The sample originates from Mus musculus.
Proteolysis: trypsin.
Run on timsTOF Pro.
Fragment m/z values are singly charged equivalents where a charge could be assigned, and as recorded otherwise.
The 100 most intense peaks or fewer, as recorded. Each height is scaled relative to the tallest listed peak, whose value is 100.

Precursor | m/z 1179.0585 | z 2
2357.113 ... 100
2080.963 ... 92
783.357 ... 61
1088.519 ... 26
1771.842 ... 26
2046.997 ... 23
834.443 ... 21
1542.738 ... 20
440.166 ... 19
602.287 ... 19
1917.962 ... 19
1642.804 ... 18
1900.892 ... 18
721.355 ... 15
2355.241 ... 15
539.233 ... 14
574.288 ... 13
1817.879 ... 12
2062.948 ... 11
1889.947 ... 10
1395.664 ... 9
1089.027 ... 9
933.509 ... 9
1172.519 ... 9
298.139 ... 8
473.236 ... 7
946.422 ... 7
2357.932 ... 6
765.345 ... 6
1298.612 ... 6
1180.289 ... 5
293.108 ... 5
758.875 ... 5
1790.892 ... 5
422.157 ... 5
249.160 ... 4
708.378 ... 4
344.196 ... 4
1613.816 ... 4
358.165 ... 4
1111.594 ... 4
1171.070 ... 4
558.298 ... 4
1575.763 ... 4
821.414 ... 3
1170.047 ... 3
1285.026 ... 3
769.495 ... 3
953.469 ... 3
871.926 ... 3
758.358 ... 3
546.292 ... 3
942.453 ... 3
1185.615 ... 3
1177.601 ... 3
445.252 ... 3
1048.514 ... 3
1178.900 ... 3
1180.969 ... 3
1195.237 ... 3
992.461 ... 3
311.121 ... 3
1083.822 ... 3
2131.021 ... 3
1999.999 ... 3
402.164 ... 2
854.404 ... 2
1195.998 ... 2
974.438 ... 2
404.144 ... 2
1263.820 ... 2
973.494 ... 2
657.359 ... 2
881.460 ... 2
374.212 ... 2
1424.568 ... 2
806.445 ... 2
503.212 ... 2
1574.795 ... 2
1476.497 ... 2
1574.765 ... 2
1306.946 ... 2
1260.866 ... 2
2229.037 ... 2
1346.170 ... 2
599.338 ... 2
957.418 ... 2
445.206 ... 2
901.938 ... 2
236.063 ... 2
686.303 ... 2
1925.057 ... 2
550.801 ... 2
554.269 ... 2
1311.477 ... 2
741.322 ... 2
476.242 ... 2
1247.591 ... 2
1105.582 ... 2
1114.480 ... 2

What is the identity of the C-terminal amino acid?
Tyrosine (Y).

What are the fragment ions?
m/z 311.121: y2 +EY
m/z 440.166: y3 +E
m/z 539.233: y4 +V
m/z 686.303: y5 +F
m/z 783.357: y6 +P
m/z 946.422: y7 +Y
m/z 1172.519: y9 +PE
m/z 992.461: y16 2+
m/z 2080.963: y17 +P
m/z 374.212: b3 +YLP
m/z 445.252: b4 +A
m/z 574.288: b5 +E
m/z 721.355: b6 +F
m/z 834.443: b7 +L
m/z 933.509: b8 +V
m/z 1185.615: b10 +DH
m/z 1574.765: b13 +PEY
m/z 1917.962: b16 +PFV
m/z 2046.997: b17 +E
m/z 1088.519: b18 2+ +E
m/z 293.108: y2-H2O
m/z 422.157: y3-H2O
m/z 765.345: y6-H2O
m/z 2062.948: y17-H2O
m/z 249.160: a2
m/z 546.292: a5
m/z 806.445: a7
m/z 1889.947: a16
m/z 1170.047: precursor-H2O 2+
m/z 2357.113: precursor
m/z 298.139: internal-PAE
m/z 344.196: internal-PFV
m/z 358.165: internal-VEE
m/z 445.206: internal-PAEF
m/z 558.298: internal-PAEFL
m/z 602.287: internal-PFVEE
m/z 657.359: internal-PAEFLV
m/z 1089.027: b18 2+ M+1
m/z 1575.763: b13 M+1

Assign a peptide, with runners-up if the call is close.
YLPAEFLVDHPEYPFVEEY (very high, 99%)

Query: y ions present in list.
y2, y3, y4, y5, y6, y7, y9, y16 and y17.

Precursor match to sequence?
Taking 1179.0543 as the calculated m/z, the error equals +3.6 ppm.

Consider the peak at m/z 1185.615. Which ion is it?
The ion b10 accounts for m/z 1185.615: the first 10 residues (YLPAEFLVDH), charge 1+.

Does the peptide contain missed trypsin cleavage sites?
No.